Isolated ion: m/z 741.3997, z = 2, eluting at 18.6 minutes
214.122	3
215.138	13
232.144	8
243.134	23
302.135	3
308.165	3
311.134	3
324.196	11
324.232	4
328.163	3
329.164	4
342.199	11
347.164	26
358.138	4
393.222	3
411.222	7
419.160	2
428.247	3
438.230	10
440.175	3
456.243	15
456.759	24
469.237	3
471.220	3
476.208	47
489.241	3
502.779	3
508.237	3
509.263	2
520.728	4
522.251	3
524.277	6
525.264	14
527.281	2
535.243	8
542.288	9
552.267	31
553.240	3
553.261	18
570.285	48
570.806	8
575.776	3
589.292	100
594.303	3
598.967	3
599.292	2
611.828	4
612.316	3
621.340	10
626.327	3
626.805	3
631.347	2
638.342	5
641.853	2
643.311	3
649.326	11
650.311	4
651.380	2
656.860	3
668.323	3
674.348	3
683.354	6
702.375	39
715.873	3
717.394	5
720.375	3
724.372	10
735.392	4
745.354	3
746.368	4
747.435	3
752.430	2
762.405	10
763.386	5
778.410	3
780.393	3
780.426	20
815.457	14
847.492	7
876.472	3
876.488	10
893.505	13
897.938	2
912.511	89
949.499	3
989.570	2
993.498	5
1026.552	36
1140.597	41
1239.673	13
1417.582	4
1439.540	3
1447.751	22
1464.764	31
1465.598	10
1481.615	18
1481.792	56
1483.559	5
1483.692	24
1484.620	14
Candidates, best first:
#1 EIVNNPLILEN(+0.98)GR (prob. 65%)
#2 EIVNNPLLLEN(+0.98)GR (prob. 30%)
The I/L forms fit the peaks equally well.
Peak identities (first sequence):
589.292 → y5
912.511 → y8
1481.792 → parent
570.285 → b5
476.208 → y4
1140.597 → y10
702.375 → y6
1026.552 → y9
347.164 → y3
456.759 → y8(2+)
243.134 → b2
780.426 → b7
553.261 → b5-NH3
456.243 → b4
815.457 → y7
1239.673 → y11
215.138 → a2
893.505 → b8
342.199 → b3
649.326 → b6-H2O
762.405 → b7-H2O
438.230 → b4-H2O
542.288 → a5
570.806 → y10(2+)
611.828 → y11-NH3(2+)
650.311 → b6-NH3
428.247 → a4
989.570 → b9-NH3
752.430 → a7

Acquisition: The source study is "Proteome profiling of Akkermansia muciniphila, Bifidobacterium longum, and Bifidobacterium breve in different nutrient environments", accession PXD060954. Origin (species): Akkermansia muciniphila ATCC BAA-835. Sample details: strain: ATCC BAA-835; treatment: monoculture; medium: BHI base medium; material: cell pellet; time: 24 h. Digestion: trypsin. The peptides were measured on timsTOF Pro.